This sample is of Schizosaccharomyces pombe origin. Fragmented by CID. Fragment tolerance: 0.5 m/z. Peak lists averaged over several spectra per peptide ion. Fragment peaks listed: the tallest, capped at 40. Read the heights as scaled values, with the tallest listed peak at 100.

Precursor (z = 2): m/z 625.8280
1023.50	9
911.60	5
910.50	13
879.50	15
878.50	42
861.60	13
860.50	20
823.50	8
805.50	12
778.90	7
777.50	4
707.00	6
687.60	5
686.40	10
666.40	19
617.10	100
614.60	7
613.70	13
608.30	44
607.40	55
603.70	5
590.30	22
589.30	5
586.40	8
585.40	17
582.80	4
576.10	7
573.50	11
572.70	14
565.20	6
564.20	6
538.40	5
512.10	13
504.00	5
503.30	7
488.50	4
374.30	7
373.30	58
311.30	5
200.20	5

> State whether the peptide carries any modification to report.
None.

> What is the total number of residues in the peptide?
11 residues long.

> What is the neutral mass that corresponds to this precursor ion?
The neutral mass is 1249.641 Da, from (m/z − 1.00728) × 2.

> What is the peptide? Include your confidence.
NIISHTPDPTR
Match probability: 99%

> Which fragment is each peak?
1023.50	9 [y9]
911.60	5 [y8 iso1]
910.50	13 [y8]
879.50	15 [b8 iso1]
878.50	42 [b8]
861.60	13 [b8-H2O iso1]
860.50	20 [b8-H2O]
823.50	8 [y7]
805.50	12 [y7-H2O]
778.90	7 [unassigned]
777.50	4 [unassigned]
707.00	6 [unassigned]
687.60	5 [y6 iso1]
686.40	10 [y6]
666.40	19 [b6]
617.10	100 [prec-H2O²⁺]
614.60	7 [unassigned]
613.70	13 [unassigned]
608.30	44 [unassigned]
607.40	55 [unassigned]
603.70	5 [unassigned]
590.30	22 [unassigned]
589.30	5 [unassigned]
586.40	8 [y5 iso1]
585.40	17 [y5]
582.80	4 [unassigned]
576.10	7 [unassigned]
573.50	11 [unassigned]
572.70	14 [unassigned]
565.20	6 [unassigned]
564.20	6 [unassigned]
538.40	5 [unassigned]
512.10	13 [unassigned]
504.00	5 [unassigned]
503.30	7 [y9-H2O²⁺]
488.50	4 [unassigned]
374.30	7 [y3 iso1]
373.30	58 [y3]
311.30	5 [unassigned]
200.20	5 [a2]

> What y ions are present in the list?
y3, y5, y6, y7, y8 and y9.

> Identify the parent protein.
ATP-dependent RNA helicase dbp3 (dbp3, Q10202), residues 332 to 342.

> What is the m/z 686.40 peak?
m/z 686.40 = y6; the last 6 residues (TPDPTR), charge 1+.